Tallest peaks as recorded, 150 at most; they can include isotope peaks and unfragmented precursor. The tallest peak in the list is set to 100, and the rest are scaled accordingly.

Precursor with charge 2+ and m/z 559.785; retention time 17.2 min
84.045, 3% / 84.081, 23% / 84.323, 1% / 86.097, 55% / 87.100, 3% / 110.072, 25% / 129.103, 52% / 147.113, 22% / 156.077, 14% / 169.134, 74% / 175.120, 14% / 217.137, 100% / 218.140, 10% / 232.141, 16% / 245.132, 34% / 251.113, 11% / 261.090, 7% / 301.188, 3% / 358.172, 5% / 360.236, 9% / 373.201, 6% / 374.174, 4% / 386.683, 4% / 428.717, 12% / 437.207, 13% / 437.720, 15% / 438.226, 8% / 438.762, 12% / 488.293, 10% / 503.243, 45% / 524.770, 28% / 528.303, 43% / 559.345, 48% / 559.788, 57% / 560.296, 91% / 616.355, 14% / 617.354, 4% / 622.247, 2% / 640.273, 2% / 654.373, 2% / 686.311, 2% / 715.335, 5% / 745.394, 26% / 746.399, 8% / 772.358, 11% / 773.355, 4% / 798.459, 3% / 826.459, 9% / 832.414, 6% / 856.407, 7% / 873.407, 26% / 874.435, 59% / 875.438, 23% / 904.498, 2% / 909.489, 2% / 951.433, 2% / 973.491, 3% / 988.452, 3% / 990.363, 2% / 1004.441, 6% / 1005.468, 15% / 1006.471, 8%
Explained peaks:
ion	m/z
y1 +R	175.120
y2 +G	232.141
y3 +K	360.236
y4 +Q	488.293
y5 +Q	616.355
y6 +E	745.394
y6 2+	373.201
y7 +E	874.435
y7 2+	437.720
y8 +M	1005.468
y8 2+	503.243
b2 +IM	245.132
b3 +E	374.174
y7-H2O 2+	428.717
y8-NH3	988.452
a2	217.137
p 2+	559.788
internal ME	261.090
Imm-E-H2O	84.045
Imm-K-NH3	84.081
Imm-L/I	86.097
Imm-L/I isotope	87.100
a2 isotope	218.140
y5 isotope	617.354
y6 isotope	746.399
y7 isotope	875.438
y8 isotope	1006.471
Peptide call: IMEEQQKGR (99%)
Elemental formula: C45H79N15O16S; Monoisotopic mass: 1117.5550 Da; Explained intensity: 51%; Backbone bonds with an ion: 8 of 8; Source protein: N-alpha-acetyltransferase 35, NatC auxiliary subunit (Naa35, Q6PHQ8); Position in protein: 550-558; Protein's organism: Mus musculus

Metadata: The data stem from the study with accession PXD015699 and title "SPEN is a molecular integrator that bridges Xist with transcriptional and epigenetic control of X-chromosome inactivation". The sample originates from Mus musculus. Enzymatic digestion was performed using trypsin. The spectra come from Q Exactive HF-X, and fragmentation was by HCD.